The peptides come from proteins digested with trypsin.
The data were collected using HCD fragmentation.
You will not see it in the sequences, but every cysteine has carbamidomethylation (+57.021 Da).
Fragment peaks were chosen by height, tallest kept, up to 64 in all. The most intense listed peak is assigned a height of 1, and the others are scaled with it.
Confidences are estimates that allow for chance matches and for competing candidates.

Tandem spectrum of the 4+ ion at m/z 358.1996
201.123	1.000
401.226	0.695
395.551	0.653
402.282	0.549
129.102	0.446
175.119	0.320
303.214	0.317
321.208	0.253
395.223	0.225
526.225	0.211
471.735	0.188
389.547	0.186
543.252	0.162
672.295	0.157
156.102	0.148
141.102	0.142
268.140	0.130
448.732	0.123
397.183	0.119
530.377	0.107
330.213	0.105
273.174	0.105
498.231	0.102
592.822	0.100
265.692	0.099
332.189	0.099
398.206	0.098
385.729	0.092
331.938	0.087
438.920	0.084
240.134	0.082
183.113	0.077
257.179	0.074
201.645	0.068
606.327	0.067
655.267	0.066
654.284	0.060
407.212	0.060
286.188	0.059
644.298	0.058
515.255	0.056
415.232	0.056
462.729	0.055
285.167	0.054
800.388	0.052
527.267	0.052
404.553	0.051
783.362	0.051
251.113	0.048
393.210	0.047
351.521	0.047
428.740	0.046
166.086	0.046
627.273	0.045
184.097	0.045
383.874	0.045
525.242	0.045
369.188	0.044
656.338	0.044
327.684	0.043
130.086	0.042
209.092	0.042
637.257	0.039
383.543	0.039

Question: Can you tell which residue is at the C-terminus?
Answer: R, that is, arginine.

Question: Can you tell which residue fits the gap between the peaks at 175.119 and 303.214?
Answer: They sit 128.095 apart, and that matches lysine (K) (residue mass 128.095).

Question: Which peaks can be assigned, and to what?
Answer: 201.123 a2, 401.226 y9^3+, 402.282 y3, 175.119 y1, 303.214 y2, 321.208 y5-H2O^2+, 543.252 internal-QREE, 530.377 y4, 330.213 y5^2+, 592.822 y9-NH3^2+, 265.692 y4^2+, 385.729 y6-H2O^2+, 438.920 y10^3+, 257.179 y4-NH3^2+, 201.645 y3^2+, 286.188 y2-NH3, 285.167 internal-QR

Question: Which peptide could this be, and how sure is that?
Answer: DIQREEEKVKR (high)

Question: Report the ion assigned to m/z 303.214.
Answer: m/z 303.214 = y2; the last 2 residues (KR), charge 1+.

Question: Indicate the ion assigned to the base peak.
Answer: The ion observed at m/z 201.123 is a2. It represents the first 2 residues (DI), charge 1+, minus CO.

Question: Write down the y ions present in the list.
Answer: y1, y2, y3, y4, y5, y9 and y10.

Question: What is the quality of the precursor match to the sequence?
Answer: Theoretical m/z = 358.1994, thus error = +0.6 ppm.